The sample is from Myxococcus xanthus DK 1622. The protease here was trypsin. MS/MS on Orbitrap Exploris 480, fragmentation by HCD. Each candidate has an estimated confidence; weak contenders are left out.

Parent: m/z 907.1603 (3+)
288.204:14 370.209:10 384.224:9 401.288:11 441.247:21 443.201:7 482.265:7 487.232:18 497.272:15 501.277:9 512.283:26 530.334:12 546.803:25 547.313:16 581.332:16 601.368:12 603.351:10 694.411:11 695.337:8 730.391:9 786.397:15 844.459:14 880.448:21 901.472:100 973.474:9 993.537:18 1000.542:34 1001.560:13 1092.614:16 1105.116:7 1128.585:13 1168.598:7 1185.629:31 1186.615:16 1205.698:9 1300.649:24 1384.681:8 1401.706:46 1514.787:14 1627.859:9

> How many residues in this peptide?
Peptide length = 27 residues.

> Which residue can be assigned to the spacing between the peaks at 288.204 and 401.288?
It works out to 113.084, which fits leucine or isoleucine (L/I) (residue mass 113.084).

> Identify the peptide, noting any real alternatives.
AAVQAAPDGVIVLLTDGQVGNEAEILR
Match confidence: secure

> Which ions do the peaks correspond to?
288.204 [y(2)]; 401.288 [y(3)]; 530.334 [y(4)]; 601.368 [y(5)]; 844.459 [y(7)]; 901.472 [y(8)]; 1000.542 [y(9)]; 1128.585 [y(10)]; 1185.629 [y(11)]; 1300.649 [y(12)]; 1401.706 [y(13)]; 1514.787 [y(14)]; 1627.859 [y(15)]; 370.209 [b(4)]; 441.247 [b(5)]; 512.283 [b(6)]; 880.448 [b(10)]; 993.537 [b(11)]; 1092.614 [b(12)]; 1205.698 [b(13)]; 1168.598 [y(11)-NH3]; 1384.681 [y(13)-NH3]; 482.265 [int(PDGVI)]; 581.332 [int(PDGVIV)]